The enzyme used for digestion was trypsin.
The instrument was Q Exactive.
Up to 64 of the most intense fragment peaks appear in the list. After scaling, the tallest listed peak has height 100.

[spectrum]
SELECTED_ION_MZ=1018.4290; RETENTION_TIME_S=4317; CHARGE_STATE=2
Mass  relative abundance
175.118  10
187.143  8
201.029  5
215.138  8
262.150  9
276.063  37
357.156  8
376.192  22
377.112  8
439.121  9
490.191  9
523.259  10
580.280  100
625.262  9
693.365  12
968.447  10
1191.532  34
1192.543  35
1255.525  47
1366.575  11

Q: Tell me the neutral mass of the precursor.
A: 2034.843 Da; that is (m/z − 1.00728) times 2.

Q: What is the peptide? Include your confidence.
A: LTC(cam)DYQGDDM(ox)QIGFNSR [99%]

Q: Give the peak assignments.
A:
m/z 175.118: y1+
m/z 262.150: y2+
m/z 376.192: y3+
m/z 523.259: y4+
m/z 580.280: y5+
m/z 693.365: y6+
m/z 968.447: y8+
m/z 1255.525: y11+
m/z 215.138: b2+
m/z 490.191: b4+
m/z 1191.532: y11-CH4SO+
m/z 1366.575: y12-NH3+
m/z 357.156: b3-H2O+
m/z 187.143: a2+
m/z 276.063: internal-C(cam)D
m/z 377.112: internal-TC(cam)D
m/z 1192.543: y11-CH4SO+ isotope

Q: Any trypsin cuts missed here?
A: No site was missed.

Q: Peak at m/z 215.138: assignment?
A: The annotation at m/z 215.138 is b2+, which stands for the first 2 residues (LT), charge 1+.